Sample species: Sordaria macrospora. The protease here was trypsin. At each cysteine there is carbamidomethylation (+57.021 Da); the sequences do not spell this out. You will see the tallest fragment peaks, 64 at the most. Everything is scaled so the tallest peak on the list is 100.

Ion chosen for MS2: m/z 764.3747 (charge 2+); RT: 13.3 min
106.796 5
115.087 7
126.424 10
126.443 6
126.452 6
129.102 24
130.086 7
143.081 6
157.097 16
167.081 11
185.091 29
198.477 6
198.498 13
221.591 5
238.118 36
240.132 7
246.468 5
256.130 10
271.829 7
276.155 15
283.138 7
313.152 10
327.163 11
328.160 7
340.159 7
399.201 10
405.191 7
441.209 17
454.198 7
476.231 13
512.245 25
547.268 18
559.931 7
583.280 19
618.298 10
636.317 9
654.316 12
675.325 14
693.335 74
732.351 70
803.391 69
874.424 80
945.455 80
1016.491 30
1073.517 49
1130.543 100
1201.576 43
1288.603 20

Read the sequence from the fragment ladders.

From precursor m/z 764.3747 and charge 2+, the neutral mass comes to 1526.735 Da.

y-ion series, C-terminus onward, starting at 19.018 (water plus a proton):
y2 276.155: +257.137 = a mass that would fit E + K, or R + T
y3 405.191: +129.036 = E
y4 476.231: +71.040 = A
y5 547.268: +71.037 = A
y6 618.298: +71.030 = A
y7 675.325: +57.027 = G
y8 732.351: +57.026 = G
y9 803.391: +71.040 = A
y10 874.424: +71.033 = A
y11 945.455: +71.031 = A
y12 1016.491: +71.036 = A
y13 1073.517: +57.026 = G
y14 1130.543: +57.026 = G
y15 1201.576: +71.033 = A
y16 1288.603: +87.027 = S
Last y -> MH+ (whole peptide): 239.14 = a stretch of undetermined residues

b-ion ladder, read starting at the N-terminus, from a single proton (1.007):
b2 143.081: +142.074 = possibly A + A
b3 240.132: +97.051 = P
b4 327.163: +87.031 = S
b(n) 512.245: +185.082 = a mass that would fit A + N, or G + Q
b(n) 583.280: +71.035 = A
b(n) 654.316: +71.036 = A

Together the steps give (142.074 Da)PSAGGAAAAGGAAAE(257.137 Da), with each open stretch written as its mass.

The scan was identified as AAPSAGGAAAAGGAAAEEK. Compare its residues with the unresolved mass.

AA accounts for the 142.074 gap (calc. 142.074).
EK accounts for the 257.137 gap (calc. 257.138).
Peptide mass: 1526.732 Da (calculated).

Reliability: 0.99
Fragment matches:
1130.543 → y14
945.455 → y11
874.424 → y10
693.335 → y17^2
732.351 → y8
803.391 → y9
1073.517 → y13
1201.576 → y15
238.118 → int APS-H2O
1016.491 → y12
185.091 → int PS
512.245 → b7
129.102 → y1-H2O
1288.603 → y16
583.280 → b8
547.268 → y5
441.209 → int PSAGGA
157.097 → int PS-CO
276.155 → y2
675.325 → y7
476.231 → y4
654.316 → b9
327.163 → b4
167.081 → int PS-H2O
618.298 → y6
256.130 → int APS
636.317 → b9-H2O
130.086 → y1-NH3
405.191 → y3
240.132 → b3
115.087 → a2
143.081 → b2